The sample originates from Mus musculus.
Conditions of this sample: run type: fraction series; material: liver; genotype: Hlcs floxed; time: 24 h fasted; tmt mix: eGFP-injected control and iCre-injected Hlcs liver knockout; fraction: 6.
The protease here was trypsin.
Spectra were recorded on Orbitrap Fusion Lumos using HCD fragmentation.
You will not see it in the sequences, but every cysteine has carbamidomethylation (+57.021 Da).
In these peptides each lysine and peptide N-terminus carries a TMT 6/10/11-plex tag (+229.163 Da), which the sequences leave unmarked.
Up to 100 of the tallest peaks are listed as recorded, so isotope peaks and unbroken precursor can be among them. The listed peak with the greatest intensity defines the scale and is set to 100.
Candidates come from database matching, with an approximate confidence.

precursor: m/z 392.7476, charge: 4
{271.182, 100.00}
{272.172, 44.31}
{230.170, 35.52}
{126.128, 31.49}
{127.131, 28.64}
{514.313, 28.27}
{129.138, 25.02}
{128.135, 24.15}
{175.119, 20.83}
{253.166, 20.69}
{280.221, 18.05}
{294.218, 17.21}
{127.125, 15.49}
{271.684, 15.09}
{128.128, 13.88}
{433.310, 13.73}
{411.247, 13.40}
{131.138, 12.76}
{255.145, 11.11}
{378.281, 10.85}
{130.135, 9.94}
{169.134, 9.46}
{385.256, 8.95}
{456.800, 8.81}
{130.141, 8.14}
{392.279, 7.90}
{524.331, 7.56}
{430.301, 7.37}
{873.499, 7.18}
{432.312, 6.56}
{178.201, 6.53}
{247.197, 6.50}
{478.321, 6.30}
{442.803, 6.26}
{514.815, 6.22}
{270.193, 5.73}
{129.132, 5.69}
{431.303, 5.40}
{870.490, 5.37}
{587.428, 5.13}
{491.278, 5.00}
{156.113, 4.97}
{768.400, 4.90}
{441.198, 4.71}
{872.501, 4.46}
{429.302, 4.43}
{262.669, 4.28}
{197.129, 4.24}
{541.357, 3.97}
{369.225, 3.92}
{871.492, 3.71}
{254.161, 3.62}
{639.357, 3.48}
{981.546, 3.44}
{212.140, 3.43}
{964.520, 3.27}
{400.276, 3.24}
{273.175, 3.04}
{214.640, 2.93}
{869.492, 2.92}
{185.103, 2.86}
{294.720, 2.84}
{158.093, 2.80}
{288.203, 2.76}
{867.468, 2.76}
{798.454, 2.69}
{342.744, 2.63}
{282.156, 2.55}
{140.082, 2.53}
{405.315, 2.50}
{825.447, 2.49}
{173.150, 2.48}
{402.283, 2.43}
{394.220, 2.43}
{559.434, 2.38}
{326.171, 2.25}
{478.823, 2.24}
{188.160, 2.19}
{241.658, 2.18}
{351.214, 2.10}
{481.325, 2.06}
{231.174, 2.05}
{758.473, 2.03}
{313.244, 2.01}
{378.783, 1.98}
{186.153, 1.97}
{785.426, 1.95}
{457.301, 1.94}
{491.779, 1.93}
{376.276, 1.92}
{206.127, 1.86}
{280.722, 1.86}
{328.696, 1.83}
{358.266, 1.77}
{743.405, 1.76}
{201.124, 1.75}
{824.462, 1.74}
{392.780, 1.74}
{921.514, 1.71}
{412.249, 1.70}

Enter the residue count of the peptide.
Residues: 9.

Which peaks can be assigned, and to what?
tag reporter: 126.13
tag reporter: 127.13
tag reporter: 127.13
tag reporter: 128.13
tag reporter: 128.14
tag reporter: 129.13
tag reporter: 129.14
tag reporter: 130.14
tag reporter: 130.14
tag reporter: 131.14
y1-NH3: 158.09
int PV-CO: 169.13
y1: 175.12
int PV: 197.13
y3-NH3^2: 206.13
y3^2: 214.64
cleaved tag: 230.17
cleaved tag isotope: 231.17
y2-H2O: 254.16
y2-NH3: 255.15
y4-NH3^2: 262.67
int LR: 270.19
y4^2: 271.18
y4^2 isotope: 271.68
y2: 272.17
y2 isotope: 273.18
b1^2: 294.22
b1^2 isotope: 294.72
int PVE: 326.17
y5^2: 328.70
b2^2: 342.74
y3-NH3: 411.25
y3-NH3 isotope: 412.25
int PVED: 441.20
b4^2: 456.80
b4^2 isotope: 457.30
y8^2: 491.28
y8^2 isotope: 491.78
b5^2: 514.31
b5^2 isotope: 514.82
y4-NH3: 524.33
y4: 541.36
a1: 559.43
b1: 587.43
y5-NH3: 639.36
y6-NH3: 768.40
y6: 785.43
y7-NH3: 867.47
y8-NH3: 964.52
y8: 981.55

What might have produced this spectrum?
KPVEDLRPR [very strong, 99%]

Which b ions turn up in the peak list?
b1, b2, b4 and b5.

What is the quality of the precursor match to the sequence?
Error in ppm: +0.1 (calculated m/z 392.7476).